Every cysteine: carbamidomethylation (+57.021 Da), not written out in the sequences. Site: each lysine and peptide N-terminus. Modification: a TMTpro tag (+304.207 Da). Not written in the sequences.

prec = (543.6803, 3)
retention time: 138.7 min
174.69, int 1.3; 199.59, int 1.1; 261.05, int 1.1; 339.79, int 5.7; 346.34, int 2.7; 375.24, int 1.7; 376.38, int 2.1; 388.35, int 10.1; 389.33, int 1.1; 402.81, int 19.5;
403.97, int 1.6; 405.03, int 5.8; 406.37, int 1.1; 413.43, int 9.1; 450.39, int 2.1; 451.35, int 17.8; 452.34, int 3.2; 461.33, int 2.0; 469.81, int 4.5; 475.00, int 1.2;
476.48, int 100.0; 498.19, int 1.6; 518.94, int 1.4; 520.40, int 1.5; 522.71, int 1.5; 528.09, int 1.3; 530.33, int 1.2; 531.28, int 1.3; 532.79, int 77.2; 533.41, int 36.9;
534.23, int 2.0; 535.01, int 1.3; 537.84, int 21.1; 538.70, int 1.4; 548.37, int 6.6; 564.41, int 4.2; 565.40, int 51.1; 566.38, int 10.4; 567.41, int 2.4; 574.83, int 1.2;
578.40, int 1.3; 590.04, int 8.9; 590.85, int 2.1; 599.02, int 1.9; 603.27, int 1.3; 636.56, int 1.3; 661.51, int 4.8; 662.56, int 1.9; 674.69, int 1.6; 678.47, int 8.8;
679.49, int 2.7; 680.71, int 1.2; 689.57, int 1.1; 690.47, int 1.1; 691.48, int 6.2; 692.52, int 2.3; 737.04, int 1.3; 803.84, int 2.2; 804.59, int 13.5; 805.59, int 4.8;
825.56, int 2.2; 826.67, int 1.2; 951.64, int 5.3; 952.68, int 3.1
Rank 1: SSVILFLNK (confidence 0.99)
Precursor error: +2.0 ppm; Matched intensity: 79%; Bonds covered: 5 of 8; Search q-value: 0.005; Precursor neutral mass: 1628.019 Da; Peptide ends: one end was not made by the enzyme; Stretches of unproven order: S1-I4
Interpreted peaks:
339.79	y3++
346.34	b4++
402.81	b5++
413.43	y4++
451.35	y1
452.34	y1 isotope
469.81	y5++
476.48	b6++
532.79	b7++
537.84	p-H2O+++
548.37	y2-NH3
565.40	y2
566.38	y2 isotope
590.04	b8++
661.51	y3-NH3
662.56	y3-NH3 isotope
678.47	y3
679.49	y3 isotope
691.48	b4
692.52	b4 isotope
804.59	b5
805.59	b5 isotope
825.56	y4
826.67	y4 isotope
951.64	b6
952.68	b6 isotope

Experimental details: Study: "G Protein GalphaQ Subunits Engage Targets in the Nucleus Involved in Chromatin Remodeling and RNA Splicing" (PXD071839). Source organism: Homo sapiens. Experimental condition: strain: HEK293A; material: cells; extract: streptavidin pulldown of biotinylated proteins; multiplexed conditions: Galphaq(Q209L)-TurboID, Galphaq(wild type)-TurboID, TurboID-CaaX control. Protease for the digest: trypsin. MS/MS on Orbitrap Fusion, fragmentation by CID. Fragment m/z values are accurate only to about 0.5.